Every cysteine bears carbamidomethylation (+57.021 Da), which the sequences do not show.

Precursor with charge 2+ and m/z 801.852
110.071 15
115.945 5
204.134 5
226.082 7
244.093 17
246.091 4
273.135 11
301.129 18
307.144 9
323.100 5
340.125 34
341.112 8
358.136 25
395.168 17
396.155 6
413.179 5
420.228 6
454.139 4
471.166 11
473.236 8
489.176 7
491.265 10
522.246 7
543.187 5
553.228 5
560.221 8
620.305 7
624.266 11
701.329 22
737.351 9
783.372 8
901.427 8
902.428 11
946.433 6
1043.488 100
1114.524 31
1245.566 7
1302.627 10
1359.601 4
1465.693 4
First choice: ENNMAPYYEALCK (secure)
PTMs: only the fixed ones | Monoisotopic mass: 1601.6854 Da | Cleavages seen: 10 of 12 | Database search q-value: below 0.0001 | Protein: 26S proteasome non-ATPase regulatory subunit 6 (Psmd6, Q99JI4) | Position in protein: 47-59 | Residues the ladder does not order: E1-N2, C12-K13
Assigned peaks:
110.071 15 none
115.945 5 none
204.134 5 none
226.082 7 b_2-H2O
244.093 17 b_2
246.091 4 internal NM
273.135 11 none
301.129 18 none
307.144 9 y_2
323.100 5 none
340.125 34 b_3-H2O
341.112 8 b_3-NH3
358.136 25 b_3
395.168 17 none
396.155 6 none
413.179 5 none
420.228 6 y_3
454.139 4 none
471.166 11 b_4-H2O
473.236 8 none
489.176 7 b_4
491.265 10 y_4
522.246 7 y_8 2+
543.187 5 b_5-NH3
553.228 5 internal PYYE
560.221 8 none
620.305 7 y_5
624.266 11 internal PYYEA
701.329 22 none
737.351 9 internal PYYEAL
783.372 8 y_6
901.427 8 none
902.428 11 none
946.433 6 y_7
1043.488 100 y_8
1114.524 31 y_9
1245.566 7 y_10
1302.627 10 none
1359.601 4 y_11
1465.693 4 none

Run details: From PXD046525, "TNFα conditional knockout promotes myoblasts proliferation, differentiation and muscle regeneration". Source organism: Mus musculus. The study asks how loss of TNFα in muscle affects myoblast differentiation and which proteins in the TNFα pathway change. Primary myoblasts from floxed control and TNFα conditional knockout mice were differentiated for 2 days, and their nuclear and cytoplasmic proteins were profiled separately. Experimental condition: material: primary myoblasts; genotype: floxed control (Tnf flox); time: 2 days differentiation; extract: cytoplasmic protein fraction. The proteins had been digested by trypsin. Instrument = Orbitrap Exploris 480; fragmentation = HCD.